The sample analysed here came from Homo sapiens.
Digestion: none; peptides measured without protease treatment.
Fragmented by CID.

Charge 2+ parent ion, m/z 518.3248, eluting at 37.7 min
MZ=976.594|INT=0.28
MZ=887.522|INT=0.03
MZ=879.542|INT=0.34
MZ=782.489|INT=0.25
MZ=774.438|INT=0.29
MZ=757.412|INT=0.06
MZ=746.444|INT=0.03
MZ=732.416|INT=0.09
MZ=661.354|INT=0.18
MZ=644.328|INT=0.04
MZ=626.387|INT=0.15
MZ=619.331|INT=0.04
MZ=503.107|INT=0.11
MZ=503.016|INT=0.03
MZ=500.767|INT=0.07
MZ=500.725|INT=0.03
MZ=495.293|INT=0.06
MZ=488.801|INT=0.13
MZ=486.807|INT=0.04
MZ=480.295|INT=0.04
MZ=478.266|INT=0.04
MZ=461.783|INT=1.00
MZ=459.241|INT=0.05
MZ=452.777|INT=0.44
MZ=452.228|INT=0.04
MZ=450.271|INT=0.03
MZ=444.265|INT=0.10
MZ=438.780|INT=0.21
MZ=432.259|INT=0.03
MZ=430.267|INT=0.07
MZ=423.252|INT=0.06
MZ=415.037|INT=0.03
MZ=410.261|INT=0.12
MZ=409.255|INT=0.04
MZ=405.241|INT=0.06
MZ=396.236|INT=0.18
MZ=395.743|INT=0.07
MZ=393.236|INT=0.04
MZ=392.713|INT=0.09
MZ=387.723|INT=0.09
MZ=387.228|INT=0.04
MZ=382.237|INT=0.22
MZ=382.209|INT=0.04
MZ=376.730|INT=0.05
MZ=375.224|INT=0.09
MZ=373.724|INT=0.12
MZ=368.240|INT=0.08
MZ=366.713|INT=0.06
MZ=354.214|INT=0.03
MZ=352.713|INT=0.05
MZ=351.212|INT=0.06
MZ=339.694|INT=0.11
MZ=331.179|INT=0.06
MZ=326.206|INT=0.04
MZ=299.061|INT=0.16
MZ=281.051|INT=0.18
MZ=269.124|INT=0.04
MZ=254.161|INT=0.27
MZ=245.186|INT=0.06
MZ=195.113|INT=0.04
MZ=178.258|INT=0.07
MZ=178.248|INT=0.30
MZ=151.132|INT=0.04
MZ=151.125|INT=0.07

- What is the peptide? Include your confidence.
  RPRPGNILL, 0.99

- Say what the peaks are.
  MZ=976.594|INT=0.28 [n/a]
MZ=887.522|INT=0.03 [b8-NH3]
MZ=879.542|INT=0.34 [y8]
MZ=782.489|INT=0.25 [y7]
MZ=774.438|INT=0.29 [b7-NH3]
MZ=757.412|INT=0.06 [n/a]
MZ=746.444|INT=0.03 [n/a]
MZ=732.416|INT=0.09 [n/a]
MZ=661.354|INT=0.18 [b6-NH3]
MZ=644.328|INT=0.04 [n/a]
MZ=626.387|INT=0.15 [y6]
MZ=619.331|INT=0.04 [n/a]
MZ=503.107|INT=0.11 [n/a]
MZ=503.016|INT=0.03 [n/a]
MZ=500.767|INT=0.07 [n/a]
MZ=500.725|INT=0.03 [n/a]
MZ=495.293|INT=0.06 [internal PGNIL]
MZ=488.801|INT=0.13 [n/a]
MZ=486.807|INT=0.04 [n/a]
MZ=480.295|INT=0.04 [n/a]
MZ=478.266|INT=0.04 [n/a]
MZ=461.783|INT=1.00 [n/a]
MZ=459.241|INT=0.05 [n/a]
MZ=452.777|INT=0.44 [b8 2+]
MZ=452.228|INT=0.04 [n/a]
MZ=450.271|INT=0.03 [n/a]
MZ=444.265|INT=0.10 [b8-NH3 2+]
MZ=438.780|INT=0.21 [n/a]
MZ=432.259|INT=0.03 [n/a]
MZ=430.267|INT=0.07 [n/a]
MZ=423.252|INT=0.06 [n/a]
MZ=415.037|INT=0.03 [n/a]
MZ=410.261|INT=0.12 [b3]
MZ=409.255|INT=0.04 [n/a]
MZ=405.241|INT=0.06 [n/a]
MZ=396.236|INT=0.18 [b7 2+]
MZ=395.743|INT=0.07 [n/a]
MZ=393.236|INT=0.04 [b3-NH3]
MZ=392.713|INT=0.09 [n/a]
MZ=387.723|INT=0.09 [b7-NH3 2+]
MZ=387.228|INT=0.04 [b7-H2O 2+]
MZ=382.237|INT=0.22 [n/a]
MZ=382.209|INT=0.04 [internal PGNI]
MZ=376.730|INT=0.05 [n/a]
MZ=375.224|INT=0.09 [n/a]
MZ=373.724|INT=0.12 [n/a]
MZ=368.240|INT=0.08 [n/a]
MZ=366.713|INT=0.06 [n/a]
MZ=354.214|INT=0.03 [n/a]
MZ=352.713|INT=0.05 [n/a]
MZ=351.212|INT=0.06 [internal PRP]
MZ=339.694|INT=0.11 [b6 2+]
MZ=331.179|INT=0.06 [b6-NH3 2+]
MZ=326.206|INT=0.04 [n/a]
MZ=299.061|INT=0.16 [n/a]
MZ=281.051|INT=0.18 [n/a]
MZ=269.124|INT=0.04 [internal PGN]
MZ=254.161|INT=0.27 [b2]
MZ=245.186|INT=0.06 [y2]
MZ=195.113|INT=0.04 [n/a]
MZ=178.258|INT=0.07 [n/a]
MZ=178.248|INT=0.30 [n/a]
MZ=151.132|INT=0.04 [n/a]
MZ=151.125|INT=0.07 [n/a]

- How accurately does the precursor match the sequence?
  The calculated m/z is 518.3247, so the error is +0.1 ppm.

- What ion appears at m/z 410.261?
  The peak at m/z 410.261 is assigned to b3, which represents the first 3 residues (RPR), charge 1+.